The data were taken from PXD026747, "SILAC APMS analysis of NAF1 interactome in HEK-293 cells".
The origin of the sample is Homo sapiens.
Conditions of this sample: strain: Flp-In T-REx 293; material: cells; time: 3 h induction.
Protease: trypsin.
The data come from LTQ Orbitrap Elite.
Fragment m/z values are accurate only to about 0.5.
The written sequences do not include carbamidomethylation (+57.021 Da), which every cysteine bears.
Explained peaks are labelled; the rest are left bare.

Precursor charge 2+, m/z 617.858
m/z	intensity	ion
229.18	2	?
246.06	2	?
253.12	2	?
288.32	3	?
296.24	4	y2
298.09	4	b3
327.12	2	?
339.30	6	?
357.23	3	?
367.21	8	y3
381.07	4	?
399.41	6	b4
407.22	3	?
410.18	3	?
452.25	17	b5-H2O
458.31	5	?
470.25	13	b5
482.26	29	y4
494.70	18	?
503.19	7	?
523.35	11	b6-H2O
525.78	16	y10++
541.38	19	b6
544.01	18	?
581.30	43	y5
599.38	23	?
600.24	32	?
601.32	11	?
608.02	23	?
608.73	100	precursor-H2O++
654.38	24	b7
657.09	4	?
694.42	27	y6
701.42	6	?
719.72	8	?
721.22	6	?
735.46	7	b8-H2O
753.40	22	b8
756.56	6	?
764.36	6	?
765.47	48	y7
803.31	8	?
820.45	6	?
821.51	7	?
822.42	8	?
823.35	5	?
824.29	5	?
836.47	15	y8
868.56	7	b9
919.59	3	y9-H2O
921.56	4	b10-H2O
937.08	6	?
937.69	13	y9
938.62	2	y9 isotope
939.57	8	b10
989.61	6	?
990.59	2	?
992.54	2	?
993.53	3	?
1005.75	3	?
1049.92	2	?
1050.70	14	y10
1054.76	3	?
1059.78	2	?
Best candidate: AILTAAIVDADR[+6.0201]
How sure: firm
Also possible: -
Calculated mass: 1233.7024 Da; Backbone bonds with an ion: 9 of 11; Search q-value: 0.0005; Protein match: Serine/threonine-protein kinase MRCK beta (CDC42BPB, Q9Y5S2); Residues: 1242-1253; Measured neutral mass: 1233.701 Da; Order not fixed by the main ion series: A1-I2, D11-R12